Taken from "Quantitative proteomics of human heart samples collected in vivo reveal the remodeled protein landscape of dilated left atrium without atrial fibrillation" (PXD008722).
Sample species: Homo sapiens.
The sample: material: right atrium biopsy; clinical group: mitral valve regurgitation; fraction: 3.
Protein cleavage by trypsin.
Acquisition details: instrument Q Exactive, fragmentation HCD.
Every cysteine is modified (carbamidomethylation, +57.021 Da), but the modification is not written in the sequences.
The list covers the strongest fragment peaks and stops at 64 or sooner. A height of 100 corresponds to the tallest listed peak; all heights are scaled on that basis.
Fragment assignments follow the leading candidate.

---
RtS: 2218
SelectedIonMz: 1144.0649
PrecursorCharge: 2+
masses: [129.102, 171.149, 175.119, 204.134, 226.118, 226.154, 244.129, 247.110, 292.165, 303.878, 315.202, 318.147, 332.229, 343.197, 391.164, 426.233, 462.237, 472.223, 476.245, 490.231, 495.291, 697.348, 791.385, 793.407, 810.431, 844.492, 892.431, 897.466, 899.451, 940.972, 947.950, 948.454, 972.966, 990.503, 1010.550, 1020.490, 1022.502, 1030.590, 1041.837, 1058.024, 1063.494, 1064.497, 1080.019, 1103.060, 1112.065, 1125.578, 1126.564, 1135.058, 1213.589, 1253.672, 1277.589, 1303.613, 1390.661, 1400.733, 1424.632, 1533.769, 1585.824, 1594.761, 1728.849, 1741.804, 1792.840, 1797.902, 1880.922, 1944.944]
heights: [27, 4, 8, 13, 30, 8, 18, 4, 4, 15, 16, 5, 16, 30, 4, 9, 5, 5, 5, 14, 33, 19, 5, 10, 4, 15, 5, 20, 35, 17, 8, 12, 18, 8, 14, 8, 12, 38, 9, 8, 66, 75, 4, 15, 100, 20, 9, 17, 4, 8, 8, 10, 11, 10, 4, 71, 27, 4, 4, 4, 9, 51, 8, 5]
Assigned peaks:
y2 +GK: 204.13
y3 +K: 332.23
y4 +Y: 495.29
y6 +SD: 697.35
y7 +L: 810.43
y8 +S: 897.47
y9 +I: 1010.55
y10 +D: 1125.58
y11 +K: 1253.67
y12 +F: 1400.73
y14 +GQ: 1585.82
y14 2+: 793.41
y16 +PD: 1797.90
y16 2+: 899.45
y17 +M(+15.99): 1944.94
y17 2+: 972.97
y18 2+ +V: 1022.50
y19 2+ +A: 1058.02
b3 +ATA: 244.13
b4 +V: 343.20
b5 +M(+15.99): 490.23
b12: 1277.59
b13 +I: 1390.66
b17: 1792.84
y1-H2O: 129.10
y3-NH3: 315.20
y17-CH4SO 2+: 940.97
y18-CH4SO 2+: 990.50
b3-H2O: 226.12
b5-CH4SO: 426.23
b5-H2O: 472.22
b12-CH4SO: 1213.59
b17-CH4SO: 1728.85
a5: 462.24
precursor-CH4SO 2+: 1112.07
precursor-H2O 2+: 1135.06
VM(+15.99) internal: 247.11
YK internal: 292.17
AVM(+15.99) internal: 318.15
Suggested sequence: ATAVM(+15.99)PDGQFKDISLSDYKGK (confident, 99%)
Mods: oxidation on M5; Error: -2.2 ppm; Intensity explained: 62%; Protein match: Peroxiredoxin-1 (PRDX1, Q06830); Organism: Homo sapiens; Neutral mass: 2286.115 Da